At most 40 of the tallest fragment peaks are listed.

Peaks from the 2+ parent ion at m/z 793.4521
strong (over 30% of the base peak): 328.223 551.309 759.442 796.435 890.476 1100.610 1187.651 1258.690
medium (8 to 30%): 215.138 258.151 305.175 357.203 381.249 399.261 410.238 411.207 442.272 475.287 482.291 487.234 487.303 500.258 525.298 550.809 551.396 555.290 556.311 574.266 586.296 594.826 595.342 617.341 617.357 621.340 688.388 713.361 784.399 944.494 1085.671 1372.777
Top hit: TLLASPIMAAAAAVTGK, probability 99%
Chemical formula: C70H124N18O21S
Backbone bonds with an ion: 9 of 16
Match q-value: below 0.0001
From protein: 3-isopropylmalate dehydratase large subunit (leuC, A5FKC6)
Protein's organism: Flavobacterium johnsoniae
Observed mass: 1584.890 Da
What each peak is: 215.138 (b2) | 328.223 (b3) | 381.249 (b4-H2O) | 399.261 (b4) | 475.287 (y5) | 550.809 (y12^2) | 617.357 (y7) | 621.340 (y14-NH3^2) | 688.388 (y8) | 759.442 (y9) | 890.476 (y10) | 1100.610 (y12) | 1187.651 (y13) | 1258.690 (y14)

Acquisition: Origin (species): Flavobacterium johnsoniae. Recorded for this sample: medium: CYE medium. Digestion protease: trypsin. Measurements were performed with timsTOF Pro as the instrument.